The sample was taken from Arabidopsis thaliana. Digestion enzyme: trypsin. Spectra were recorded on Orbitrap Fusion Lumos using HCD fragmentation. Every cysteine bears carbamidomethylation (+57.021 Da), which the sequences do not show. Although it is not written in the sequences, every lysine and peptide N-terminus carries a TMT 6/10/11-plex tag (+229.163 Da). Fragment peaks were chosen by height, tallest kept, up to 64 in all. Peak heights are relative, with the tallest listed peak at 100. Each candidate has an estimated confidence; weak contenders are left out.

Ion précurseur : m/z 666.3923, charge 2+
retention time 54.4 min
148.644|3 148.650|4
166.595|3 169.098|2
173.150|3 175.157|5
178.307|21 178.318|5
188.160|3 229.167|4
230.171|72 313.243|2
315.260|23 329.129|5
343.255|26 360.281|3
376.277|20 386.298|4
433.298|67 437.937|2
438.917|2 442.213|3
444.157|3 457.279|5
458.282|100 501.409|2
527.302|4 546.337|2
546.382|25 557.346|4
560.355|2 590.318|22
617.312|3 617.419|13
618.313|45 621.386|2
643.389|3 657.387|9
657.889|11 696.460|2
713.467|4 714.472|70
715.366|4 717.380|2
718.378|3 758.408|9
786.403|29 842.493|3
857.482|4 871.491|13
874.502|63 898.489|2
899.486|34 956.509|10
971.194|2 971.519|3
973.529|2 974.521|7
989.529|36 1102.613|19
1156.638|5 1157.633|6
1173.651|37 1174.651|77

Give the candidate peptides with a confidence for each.
LDCPAIGK
P(correct): 99%

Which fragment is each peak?
169.098 int(PA), 230.171 whole tag, 315.260 a(1), 329.129 int(CPA), 343.255 b(1), 376.277 y(1), 433.298 y(2), 442.213 int(CPAI), 444.157 int(DCPA), 458.282 b(2), 546.382 y(3), 590.318 a(3), 617.419 y(4), 618.313 b(3), 657.387 p-H2O^2, 657.889 p-H2O^2 isotope, 714.472 y(5), 715.366 b(4), 758.408 a(5), 786.403 b(5), 857.482 y(6)-NH3, 871.491 a(6), 874.502 y(6), 899.486 b(6), 956.509 b(7), 971.519 y(7)-H2O, 989.529 y(7)